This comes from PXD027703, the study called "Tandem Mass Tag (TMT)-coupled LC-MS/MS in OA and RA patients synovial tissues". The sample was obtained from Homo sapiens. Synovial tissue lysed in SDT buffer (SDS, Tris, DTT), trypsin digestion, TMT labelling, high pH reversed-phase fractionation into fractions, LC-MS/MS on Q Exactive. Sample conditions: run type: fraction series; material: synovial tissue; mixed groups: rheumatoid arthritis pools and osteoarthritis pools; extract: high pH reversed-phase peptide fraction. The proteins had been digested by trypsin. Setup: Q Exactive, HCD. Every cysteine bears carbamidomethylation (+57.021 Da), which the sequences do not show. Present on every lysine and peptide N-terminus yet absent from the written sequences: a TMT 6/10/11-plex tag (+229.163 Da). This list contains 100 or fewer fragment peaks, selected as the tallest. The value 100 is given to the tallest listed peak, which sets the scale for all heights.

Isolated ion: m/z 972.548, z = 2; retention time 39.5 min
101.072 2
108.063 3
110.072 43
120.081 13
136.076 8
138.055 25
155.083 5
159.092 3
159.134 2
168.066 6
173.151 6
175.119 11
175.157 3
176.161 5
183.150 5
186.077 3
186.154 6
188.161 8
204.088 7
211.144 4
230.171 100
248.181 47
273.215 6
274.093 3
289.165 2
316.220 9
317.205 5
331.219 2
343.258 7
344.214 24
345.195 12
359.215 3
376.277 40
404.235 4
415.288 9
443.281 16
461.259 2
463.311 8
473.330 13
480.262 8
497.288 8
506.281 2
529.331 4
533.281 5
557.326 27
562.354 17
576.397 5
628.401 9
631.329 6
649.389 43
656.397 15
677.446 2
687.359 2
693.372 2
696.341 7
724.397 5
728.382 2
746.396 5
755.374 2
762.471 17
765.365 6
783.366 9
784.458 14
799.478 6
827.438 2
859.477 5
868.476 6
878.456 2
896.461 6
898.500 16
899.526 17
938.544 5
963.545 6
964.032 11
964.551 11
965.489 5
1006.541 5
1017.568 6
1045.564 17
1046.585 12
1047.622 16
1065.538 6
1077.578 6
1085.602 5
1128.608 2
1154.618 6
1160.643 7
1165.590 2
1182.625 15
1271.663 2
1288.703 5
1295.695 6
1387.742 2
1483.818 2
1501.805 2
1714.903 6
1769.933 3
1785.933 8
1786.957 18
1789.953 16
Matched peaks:
376.277  y1
562.354  y2
649.389  y3
762.471  y4
899.526  y5
1046.585  y6
1160.643  y7
1288.703  y8
1501.805  y10
344.214  b1
443.281  b2
557.326  b3
656.397  b4
784.458  b5
898.500  b6
1045.564  b7
1182.625  b8
1295.695  b9
1271.663  y8-NH3
1483.818  y10-H2O
1165.590  b8-NH3
316.220  a1
415.288  a2
529.331  a3
628.401  a4
1017.568  a7
963.545  p-H2O²⁺
964.032  p-NH3²⁺
101.072  imm(Q)
110.072  imm(H)
120.081  imm(F)
159.092  imm(W)
230.171  cleaved tag
Rank 1: NVNVQNFHISWK, 99%
Chemical formula: C84[13C]8H140N22[15N]2O22
Theoretical neutral mass: 1943.0783 Da
Explained intensity: 54%
Backbone bonds with an ion: 11 of 11
Measured neutral mass: 1943.081 Da
Order not fixed by the main ion series: none